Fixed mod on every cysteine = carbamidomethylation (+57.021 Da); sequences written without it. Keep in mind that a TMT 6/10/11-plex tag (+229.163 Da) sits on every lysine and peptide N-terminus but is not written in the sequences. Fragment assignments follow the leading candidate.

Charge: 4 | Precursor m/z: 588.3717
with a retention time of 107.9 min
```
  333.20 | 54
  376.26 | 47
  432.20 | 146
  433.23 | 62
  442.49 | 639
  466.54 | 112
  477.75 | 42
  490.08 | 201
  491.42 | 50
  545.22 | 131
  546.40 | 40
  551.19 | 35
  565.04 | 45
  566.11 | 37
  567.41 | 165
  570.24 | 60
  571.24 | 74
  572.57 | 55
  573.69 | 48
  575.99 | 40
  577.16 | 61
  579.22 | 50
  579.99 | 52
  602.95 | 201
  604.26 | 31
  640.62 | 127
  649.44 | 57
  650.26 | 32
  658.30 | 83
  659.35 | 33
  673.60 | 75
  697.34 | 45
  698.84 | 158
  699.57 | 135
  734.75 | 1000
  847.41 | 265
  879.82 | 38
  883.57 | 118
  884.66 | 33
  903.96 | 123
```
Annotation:
y3	333.20
y4	432.20
y8++	442.49
b11+++	466.54
y9++	477.75
b12+++	490.08
y5	545.22
y5 isotope	546.40
b15+++	602.95
b10++	649.44
y6	658.30
y6 isotope	659.35
b11++	698.84
b12++	734.75
b14++	847.41
y8	883.57
y8 isotope	884.66
b15++	903.96
Proposed sequence: HLLLLRPPGAVAPQLLVASR 90%
PTMs: only the fixed ones
Explained intensity: 72%
Backbone bonds with an ion: 7 of 19
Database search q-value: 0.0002
Stretches of unproven order: H1-A10, P13-Q14, A18-R20

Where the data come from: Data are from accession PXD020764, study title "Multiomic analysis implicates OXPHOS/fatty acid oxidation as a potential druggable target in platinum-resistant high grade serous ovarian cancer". Taxon: Homo sapiens. Sample conditions: material: cells; health: high grade serous ovarian cancer; extract: acetyl-lysine peptide enrichment (acetylome); multiplexed conditions: cell line pairs (platinum-sensitive and resistant), carboplatin 8 h, 24 h or vehicle, plus bridge channel. Peptides were produced with trypsin as the protease. The spectra come from Orbitrap Fusion, and fragmentation was by CID. The fragment scans are low resolution (about ±0.5 m/z).